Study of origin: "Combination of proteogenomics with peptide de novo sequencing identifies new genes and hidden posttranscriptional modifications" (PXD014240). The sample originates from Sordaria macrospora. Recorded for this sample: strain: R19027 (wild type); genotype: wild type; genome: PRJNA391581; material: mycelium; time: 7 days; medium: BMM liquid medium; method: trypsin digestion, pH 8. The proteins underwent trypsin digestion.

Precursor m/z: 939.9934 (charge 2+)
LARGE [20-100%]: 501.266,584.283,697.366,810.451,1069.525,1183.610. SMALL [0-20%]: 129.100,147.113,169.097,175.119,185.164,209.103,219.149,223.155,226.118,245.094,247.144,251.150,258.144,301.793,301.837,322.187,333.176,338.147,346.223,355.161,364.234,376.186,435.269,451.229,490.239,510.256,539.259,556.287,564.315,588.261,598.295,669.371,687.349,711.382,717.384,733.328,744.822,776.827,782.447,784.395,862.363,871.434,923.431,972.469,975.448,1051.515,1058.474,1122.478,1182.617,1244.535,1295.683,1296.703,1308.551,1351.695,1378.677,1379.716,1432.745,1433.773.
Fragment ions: 147.113 is y1 +K, 333.176 is y3 +GE, 501.266 is y5 +PA, 687.349 is y6 +W, 784.395 is y7 +P, 871.434 is y8 +S, 972.469 is y9 +T, 1069.525 is y10 +P, 1182.617 is y11 +I, 1295.683 is y12 +L, 1432.745 is y13 +H, 247.144 is b2 +FV, 376.186 is b3 +E, 584.283 is b5 +AH, 697.366 is b6 +L, 810.451 is b7 +I, 129.100 is y1-18, 258.144 is y2-18, 1051.515 is y10-18, 219.149 is a2, 556.287 is a5, 669.371 is a6, 169.097 is int(PA), 209.103 is int(AH), 223.155 is int(HL-28), 226.118 is int(PAG), 251.150 is int(HL), 322.187 is int(AHL), 338.147 is int(EAH), 355.161 is int(PAGE), 364.234 is int(HLI), 435.269 is int(AHLI), 451.229 is int(EAHL)
First choice: FVEAHLIPTSPWPAGEK
Certainty: firm, 99%
Modifications: none
Molecular formula: C89H131N21O24
Theoretical neutral mass: 1877.9676 Da
Mass error: +2.5 ppm
Cleavages seen: 13 of 16
Organism: Sordaria macrospora
Observed mass: 1877.972 Da
Probably mixed in: IVDPM[+15.9949]GEM[+15.9949]LEQDWER (2+), giving 175.119 is y1, 490.239 is y3, 733.328 is y5, 862.363 is y6, 975.448 is y7, 1308.551 is y10